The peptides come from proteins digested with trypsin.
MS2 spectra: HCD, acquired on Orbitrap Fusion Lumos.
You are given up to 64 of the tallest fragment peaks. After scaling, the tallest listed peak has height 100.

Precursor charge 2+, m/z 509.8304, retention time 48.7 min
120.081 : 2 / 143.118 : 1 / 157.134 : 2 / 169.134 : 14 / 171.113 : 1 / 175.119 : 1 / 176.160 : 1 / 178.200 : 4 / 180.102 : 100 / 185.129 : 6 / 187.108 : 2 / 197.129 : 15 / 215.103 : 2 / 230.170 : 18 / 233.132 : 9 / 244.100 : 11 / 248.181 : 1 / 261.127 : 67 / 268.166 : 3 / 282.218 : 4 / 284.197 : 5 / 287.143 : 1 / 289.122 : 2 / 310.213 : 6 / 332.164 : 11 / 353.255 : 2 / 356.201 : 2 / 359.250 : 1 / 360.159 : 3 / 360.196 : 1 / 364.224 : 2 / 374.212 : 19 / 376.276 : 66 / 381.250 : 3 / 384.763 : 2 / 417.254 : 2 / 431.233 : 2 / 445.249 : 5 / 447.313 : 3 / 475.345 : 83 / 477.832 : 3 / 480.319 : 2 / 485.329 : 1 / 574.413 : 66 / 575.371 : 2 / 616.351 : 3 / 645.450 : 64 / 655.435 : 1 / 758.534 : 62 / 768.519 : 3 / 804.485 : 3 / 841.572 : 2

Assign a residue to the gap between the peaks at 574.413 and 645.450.
Taking the difference yields 71.037, in agreement with alanine (A), residue mass 71.037.

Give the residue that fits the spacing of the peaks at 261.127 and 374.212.
The difference is 113.085, which corresponds to leucine or isoleucine (L/I), residue mass 113.084.

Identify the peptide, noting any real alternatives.
LM[Oxidation]LAVVK[TMT6plex] - confident

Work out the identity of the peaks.
475.345: y2, 261.127: b2, 574.413: y3, 376.276: y1, 645.450: y4, 758.534: y5, 374.212: b3, 230.170: whole tag, 197.129: b2-CH4SO, 332.164: internal-M[Oxidation]LA, 233.132: a2, 310.213: b3-CH4SO, 185.129: internal-LA, 284.197: internal-LAV, 445.249: b4, 381.250: b4-CH4SO, 477.832: precursor-CH4SO++, 431.233: internal-M[Oxidation]LAV, 157.134: internal-LA-CO, 841.572: y6-CH4SO, 480.319: b5-CH4SO, 417.254: a4, 356.201: b3-H2O, 359.250: y1-NH3, 171.113: internal-AV, 143.118: internal-AV-CO